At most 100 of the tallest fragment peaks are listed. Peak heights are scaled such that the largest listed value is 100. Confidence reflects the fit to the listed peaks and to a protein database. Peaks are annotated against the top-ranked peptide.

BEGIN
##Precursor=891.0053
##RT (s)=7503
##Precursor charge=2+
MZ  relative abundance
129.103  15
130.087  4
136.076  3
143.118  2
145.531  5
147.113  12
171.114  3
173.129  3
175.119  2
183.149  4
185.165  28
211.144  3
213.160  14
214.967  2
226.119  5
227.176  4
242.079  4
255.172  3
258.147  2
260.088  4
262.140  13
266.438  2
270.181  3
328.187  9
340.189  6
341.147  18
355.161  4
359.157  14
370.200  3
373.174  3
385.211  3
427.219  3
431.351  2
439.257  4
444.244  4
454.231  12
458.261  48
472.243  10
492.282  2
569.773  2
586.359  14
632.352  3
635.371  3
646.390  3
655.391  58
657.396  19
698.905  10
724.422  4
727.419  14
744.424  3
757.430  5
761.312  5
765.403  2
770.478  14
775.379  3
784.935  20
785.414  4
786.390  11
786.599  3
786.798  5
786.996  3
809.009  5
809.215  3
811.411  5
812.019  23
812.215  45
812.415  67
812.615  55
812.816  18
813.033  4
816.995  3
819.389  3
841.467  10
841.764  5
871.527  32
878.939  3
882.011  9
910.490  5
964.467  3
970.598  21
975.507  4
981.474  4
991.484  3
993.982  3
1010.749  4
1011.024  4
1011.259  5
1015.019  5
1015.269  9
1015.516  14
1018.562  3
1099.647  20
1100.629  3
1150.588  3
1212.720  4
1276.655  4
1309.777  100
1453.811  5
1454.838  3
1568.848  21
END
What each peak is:
129.103	y1-H2O
130.087	y1-NH3
147.113	y1
183.149	internal PI-CO
185.165	a2
211.144	internal PI
213.160	b2
242.079	internal DGS-H2O
260.088	internal DGS
262.140	y2
328.187	b3
340.189	internal PIE
373.174	internal LDGS
385.211	b4
427.219	internal SPIE
439.257	internal PIEV
444.244	a5
454.231	b5-H2O
458.261	y4
472.243	b5
586.359	y5
646.390	y12-H2O^2
655.391	y12^2
657.396	y6
698.905	y13^2
727.419	y14^2
770.478	y7
784.935	y15^2
811.411	b8
841.467	y16^2
871.527	y8
882.011	precursor-H2O^2
910.490	b9
970.598	y9
1099.647	y10
1212.720	y11
1309.777	y12
1453.811	y14
1568.848	y15
Peptide candidates:
#1 VLDGSPIEVTLAKPVDK - 99%
PTMs: none | Elemental formula: C80H137N19O26 | Calculated mass: 1779.9982 Da | Matched intensity: 57% | Bond coverage: 15 of 16 | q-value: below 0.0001 | Protein match: APOBEC1 complementation factor (A1cf, Q5YD48) | Position in protein: 290-306 | Order not fixed by the main ion series: P14-V15

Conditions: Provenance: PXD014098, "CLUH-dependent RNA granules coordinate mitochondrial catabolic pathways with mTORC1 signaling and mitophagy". Source species: Mus musculus. Sample details: material: primary hepatocytes; genotype: liver-specific Cluh knockout. Cleaved with trypsin. Fragmentation was carried out by HCD, with Q Exactive as the instrument.